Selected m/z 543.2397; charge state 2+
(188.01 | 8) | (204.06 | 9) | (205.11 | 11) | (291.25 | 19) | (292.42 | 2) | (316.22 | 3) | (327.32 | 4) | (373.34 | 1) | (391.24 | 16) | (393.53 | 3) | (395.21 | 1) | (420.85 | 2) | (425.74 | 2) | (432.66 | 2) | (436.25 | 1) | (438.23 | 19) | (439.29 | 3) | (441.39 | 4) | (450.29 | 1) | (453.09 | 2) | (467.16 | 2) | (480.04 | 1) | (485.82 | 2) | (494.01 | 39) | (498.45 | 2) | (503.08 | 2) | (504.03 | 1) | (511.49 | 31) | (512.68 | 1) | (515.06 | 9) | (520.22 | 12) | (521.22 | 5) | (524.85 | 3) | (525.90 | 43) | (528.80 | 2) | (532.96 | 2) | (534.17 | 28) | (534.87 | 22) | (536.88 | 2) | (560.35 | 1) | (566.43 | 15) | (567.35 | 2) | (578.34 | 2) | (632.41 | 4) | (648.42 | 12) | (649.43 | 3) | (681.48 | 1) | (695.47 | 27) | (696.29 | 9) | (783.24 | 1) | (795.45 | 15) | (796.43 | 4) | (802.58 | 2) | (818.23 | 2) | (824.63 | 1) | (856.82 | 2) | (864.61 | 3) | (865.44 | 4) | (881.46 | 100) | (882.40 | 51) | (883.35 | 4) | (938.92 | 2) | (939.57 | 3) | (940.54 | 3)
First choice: GM[Oxidation]WEQFSGK - 99%
Mods: oxidation on M2
Theoretical neutral mass: 1084.4648 Da
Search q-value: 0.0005
Protein: Isoleucine--tRNA ligase (ileS, A0A1M6B3W7)
Residues: 129-137
Organism: Butyrivibrio fibrisolvens
Assignments:
(188.01 | 8) (?) | (204.06 | 9) (y2) | (205.11 | 11) (b2) | (291.25 | 19) (y3) | (292.42 | 2) (?) | (316.22 | 3) (?) | (327.32 | 4) (?) | (373.34 | 1) (?) | (391.24 | 16) (b3) | (393.53 | 3) (?) | (395.21 | 1) (?) | (420.85 | 2) (?) | (425.74 | 2) (?) | (432.66 | 2) (?) | (436.25 | 1) (?) | (438.23 | 19) (y4) | (439.29 | 3) (y4 iso1) | (441.39 | 4) (y7^2) | (450.29 | 1) (?) | (453.09 | 2) (?) | (467.16 | 2) (?) | (480.04 | 1) (?) | (485.82 | 2) (?) | (494.01 | 39) (?) | (498.45 | 2) (?) | (503.08 | 2) (?) | (504.03 | 1) (?) | (511.49 | 31) (?) | (512.68 | 1) (?) | (515.06 | 9) (y8^2) | (520.22 | 12) (b4) | (521.22 | 5) (b4 iso1) | (524.85 | 3) (?) | (525.90 | 43) (?) | (528.80 | 2) (?) | (532.96 | 2) (?) | (534.17 | 28) (precursor-H2O^2) | (534.87 | 22) (?) | (536.88 | 2) (?) | (560.35 | 1) (?) | (566.43 | 15) (y5) | (567.35 | 2) (y5 iso1) | (578.34 | 2) (?) | (632.41 | 4) (?) | (648.42 | 12) (b5) | (649.43 | 3) (b5 iso1) | (681.48 | 1) (?) | (695.47 | 27) (y6) | (696.29 | 9) (y6 iso1) | (783.24 | 1) (?) | (795.45 | 15) (b6) | (796.43 | 4) (b6 iso1) | (802.58 | 2) (?) | (818.23 | 2) (?) | (824.63 | 1) (?) | (856.82 | 2) (?) | (864.61 | 3) (?) | (865.44 | 4) (b7-NH3) | (881.46 | 100) (y7) | (882.40 | 51) (?) | (883.35 | 4) (?) | (938.92 | 2) (?) | (939.57 | 3) (b8) | (940.54 | 3) (?)

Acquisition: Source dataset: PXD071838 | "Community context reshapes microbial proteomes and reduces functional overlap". The proteins underwent trypsin digestion. The technique used to fragment the peptides was CID. Low-resolution MS/MS; allow 0.5 m/z on fragment masses.